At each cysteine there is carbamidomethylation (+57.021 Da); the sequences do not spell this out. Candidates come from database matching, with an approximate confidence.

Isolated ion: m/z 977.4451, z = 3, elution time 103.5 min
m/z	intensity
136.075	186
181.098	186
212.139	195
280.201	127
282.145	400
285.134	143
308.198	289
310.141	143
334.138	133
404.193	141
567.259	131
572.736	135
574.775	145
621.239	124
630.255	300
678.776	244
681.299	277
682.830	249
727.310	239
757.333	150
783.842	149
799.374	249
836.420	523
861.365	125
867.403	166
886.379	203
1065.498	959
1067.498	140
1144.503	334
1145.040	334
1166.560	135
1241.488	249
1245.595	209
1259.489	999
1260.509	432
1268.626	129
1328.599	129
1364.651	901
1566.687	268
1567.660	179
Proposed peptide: GPDETKEEEEDPPLPTTPTSVNYHFT (confident, 99%)
Mods: none; Elemental formula: C128H188N30O49; Precursor error: -0.2 ppm; Explained intensity: 69%; Bond coverage: 13 of 25; Organism: Homo sapiens; Precursor neutral mass: 2929.313 Da; Peptide ends: one end was not made by the enzyme; Stretches of unproven order: G1-E7, P15-T16, P18-T19, S20-V21, H24-T26
Explained peaks: [(136.075, "imm(Y)"), (285.134, "int(HF)"), (308.198, "int(PPL)"), (310.141, "int(DPP)"), (404.193, "y3+"), (567.259, "y4+"), (572.736, "b10++"), (574.775, "y10-H2O++"), (621.239, "b11-H2O++"), (630.255, "b11++"), (678.776, "b12++"), (681.299, "y5+"), (682.830, "y12++"), (727.310, "b13++"), (757.333, "b7+"), (783.842, "b14++"), (836.420, "y15++"), (867.403, "y7+"), (886.379, "b8+"), (1065.498, "y9+"), (1166.560, "y10+"), (1241.488, "b11-H2O+"), (1259.489, "b11+"), (1364.651, "y12+"), (1566.687, "b14+")]

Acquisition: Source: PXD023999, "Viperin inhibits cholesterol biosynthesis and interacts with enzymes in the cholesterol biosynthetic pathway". The material is from Homo sapiens. Experimental condition: strain: HEK293T; material: cells; genotype: 3x-FLAG-viperin overexpression; treatment: anti-FLAG pull-down; extract: anti-FLAG immunoprecipitation. Enzymatic digestion was performed using trypsin. These are HCD spectra acquired on Orbitrap Fusion.